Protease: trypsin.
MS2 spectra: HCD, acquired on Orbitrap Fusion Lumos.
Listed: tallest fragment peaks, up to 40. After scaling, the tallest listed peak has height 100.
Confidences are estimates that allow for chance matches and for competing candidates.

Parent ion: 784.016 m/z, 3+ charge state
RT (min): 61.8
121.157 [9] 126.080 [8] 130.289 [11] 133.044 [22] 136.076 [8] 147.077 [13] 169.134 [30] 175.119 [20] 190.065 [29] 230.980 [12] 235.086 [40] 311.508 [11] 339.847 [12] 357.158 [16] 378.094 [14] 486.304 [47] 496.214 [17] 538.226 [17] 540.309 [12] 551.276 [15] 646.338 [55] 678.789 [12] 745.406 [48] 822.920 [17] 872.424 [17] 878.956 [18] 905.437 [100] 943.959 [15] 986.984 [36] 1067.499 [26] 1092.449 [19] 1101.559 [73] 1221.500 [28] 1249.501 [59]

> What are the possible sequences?
(+57.02)-C(+57.02)C(+57.02)SELRQEEPVC(+57.02)VC(+57.02)PTLR
Match confidence: high
Next best: nothing close

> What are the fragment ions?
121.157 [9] [?] 126.080 [8] [?] 130.289 [11] [?] 133.044 [22] [imm C(cam)] 136.076 [8] [?] 147.077 [13] [?] 169.134 [30] [?] 175.119 [20] [y1] 190.065 [29] [a1] 230.980 [12] [?] 235.086 [40] [?] 311.508 [11] [?] 339.847 [12] [?] 357.158 [16] [PVC(+57.02) internal] 378.094 [14] [b2] 486.304 [47] [y4] 496.214 [17] [b7++] 538.226 [17] [?] 540.309 [12] [?] 551.276 [15] [y9++] 646.338 [55] [y5] 678.789 [12] [?] 745.406 [48] [y6] 822.920 [17] [?] 872.424 [17] [?] 878.956 [18] [y14++] 905.437 [100] [y7] 943.959 [15] [?] 986.984 [36] [y16++] 1067.499 [26] [?] 1092.449 [19] [?] 1101.559 [73] [y9] 1221.500 [28] [a9] 1249.501 [59] [b9]

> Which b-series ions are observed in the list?
b2, b7 and b9.

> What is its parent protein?
2S seed storage protein 2 (AT2S2, P15458), residues 102 to 119 (other genes whose proteins hold it: 4).